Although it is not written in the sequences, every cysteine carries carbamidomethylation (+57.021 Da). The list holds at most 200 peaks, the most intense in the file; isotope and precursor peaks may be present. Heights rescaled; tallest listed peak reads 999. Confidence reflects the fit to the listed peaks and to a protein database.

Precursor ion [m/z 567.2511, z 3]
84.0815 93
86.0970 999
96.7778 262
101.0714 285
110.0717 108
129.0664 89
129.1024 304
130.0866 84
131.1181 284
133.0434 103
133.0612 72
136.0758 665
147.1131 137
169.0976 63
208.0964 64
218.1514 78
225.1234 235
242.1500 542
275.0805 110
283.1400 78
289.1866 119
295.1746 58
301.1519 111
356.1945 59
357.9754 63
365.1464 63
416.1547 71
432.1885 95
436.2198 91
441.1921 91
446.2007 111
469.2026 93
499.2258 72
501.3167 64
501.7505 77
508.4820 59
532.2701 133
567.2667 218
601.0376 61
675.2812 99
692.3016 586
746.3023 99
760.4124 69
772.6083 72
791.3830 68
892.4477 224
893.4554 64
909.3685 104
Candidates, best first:
- GATTHYDYVCNEAAK	confident
Mods: only the fixed ones
Chemical formula: C72H106N20O26S
Intensity explained: 43%
From protein: 6,7-dimethyl-8-ribityllumazine synthase (ribH, P11998)
Species: Bacillus subtilis
Peaks accounted for:
ion	m/z
y1	147.1131
y2	218.1514
y3	289.1866
y5	532.2701
y6	692.3016
y7	791.3830
b2	129.0664
b7	746.3023
b8	909.3685
y1-H2O	129.1024
y1-NH3	130.0866
y6-NH3	675.2812
y8-NH3^2	469.2026
a2	101.0714
int(HYD)	416.1547
imm K-NH3	84.0815
imm H	110.0717
imm C(cam)	133.0434
imm Y	136.0758

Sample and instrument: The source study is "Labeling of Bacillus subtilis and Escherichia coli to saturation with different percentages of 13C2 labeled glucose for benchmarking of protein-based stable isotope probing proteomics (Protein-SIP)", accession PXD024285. The study's record names Escherichia coli and Bacillus subtilis subsp. subtilis 6051-HGW. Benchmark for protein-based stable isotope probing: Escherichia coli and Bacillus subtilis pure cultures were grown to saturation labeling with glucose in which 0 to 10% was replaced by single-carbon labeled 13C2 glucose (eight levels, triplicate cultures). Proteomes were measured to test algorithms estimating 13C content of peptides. Conditions of this sample: strain: ATCC 6051; material: cells; medium: Bacillus minimal medium with glucose; treatment: glucose-2-13C labeling; dose: 0% 13C2 glucose (natural abundance). Enzyme: trypsin. Note that the data were acquired on Q Exactive Plus with HCD fragmentation.